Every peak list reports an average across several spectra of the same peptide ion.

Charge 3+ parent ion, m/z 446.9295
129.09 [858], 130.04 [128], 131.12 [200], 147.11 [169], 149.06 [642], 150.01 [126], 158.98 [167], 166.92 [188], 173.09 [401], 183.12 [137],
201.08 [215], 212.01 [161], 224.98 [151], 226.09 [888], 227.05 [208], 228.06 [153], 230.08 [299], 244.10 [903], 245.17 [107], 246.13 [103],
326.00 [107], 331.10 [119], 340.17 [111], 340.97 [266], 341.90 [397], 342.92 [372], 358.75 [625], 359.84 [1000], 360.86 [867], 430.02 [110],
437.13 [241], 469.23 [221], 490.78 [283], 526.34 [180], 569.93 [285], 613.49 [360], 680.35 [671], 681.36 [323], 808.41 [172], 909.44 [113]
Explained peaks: 147.11 is y1, 244.10 is y2, 469.23 is y4, 680.35 is y6, 808.41 is y7, 909.44 is y8, 490.78 is y9 2+, 526.34 is y10 2+, 569.93 is y11 2+, 613.49 is y12 2+, 201.08 is b2, 430.02 is b5, 129.09 is y1-H2O, 226.09 is y2-H2O, 183.12 is b2-H2O, 173.09 is a2, 331.10 is a4, 681.36 is y6 M+1
Likeliest peptide: LSSAATKPNPKPK (0.99)
Modifications: none | Calculated mass: 1337.7667 Da | Bonds covered: 10 of 12 | Order not fixed by the main ion series: P8-N9, P10-K11

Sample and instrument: The sample material stems from Zea mays. Ions fragmented via HCD. The fragment scans are low resolution (about ±0.5 m/z).